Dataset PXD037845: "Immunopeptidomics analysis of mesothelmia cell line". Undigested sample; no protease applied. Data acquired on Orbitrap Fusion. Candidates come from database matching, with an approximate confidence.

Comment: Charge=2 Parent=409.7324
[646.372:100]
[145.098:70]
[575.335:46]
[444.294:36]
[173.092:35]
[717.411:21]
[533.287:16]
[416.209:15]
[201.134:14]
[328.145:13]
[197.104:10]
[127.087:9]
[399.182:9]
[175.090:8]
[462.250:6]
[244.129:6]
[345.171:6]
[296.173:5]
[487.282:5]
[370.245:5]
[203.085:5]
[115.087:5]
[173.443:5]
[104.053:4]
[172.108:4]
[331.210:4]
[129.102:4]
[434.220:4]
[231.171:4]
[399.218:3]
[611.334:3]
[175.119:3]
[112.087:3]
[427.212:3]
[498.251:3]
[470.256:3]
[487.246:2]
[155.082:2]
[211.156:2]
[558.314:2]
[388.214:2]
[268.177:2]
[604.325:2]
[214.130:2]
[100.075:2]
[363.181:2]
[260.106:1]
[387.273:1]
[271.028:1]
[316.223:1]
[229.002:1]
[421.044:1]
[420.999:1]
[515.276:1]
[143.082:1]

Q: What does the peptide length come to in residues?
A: The peptide is 8 residues long.

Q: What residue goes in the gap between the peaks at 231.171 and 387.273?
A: For a gap of 156.102, the match is arginine (R), with residue mass 156.101.

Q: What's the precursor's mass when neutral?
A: The calculation (m/z − 1.00728) × 2 returns 817.450 Da.

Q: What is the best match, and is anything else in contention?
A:
1. TAAMGRVL (confident)

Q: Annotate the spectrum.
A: 104.053 immonium M, 112.087 immonium R-NH3, 115.087 AA-CO internal, 143.082 AA internal, 145.098 a2, 155.082 b2-H2O, 173.092 b2, 175.090 AM-CO internal, 203.085 AM internal, 214.130 GR internal, 231.171 y2, 244.129 b3, 260.106 AMG internal, 345.171 MGR internal, 370.245 y3-NH3, 387.273 y3, 416.209 AMGR internal, 444.294 y4, 558.314 y5-NH3, 575.335 y5, 646.372 y6, 717.411 y7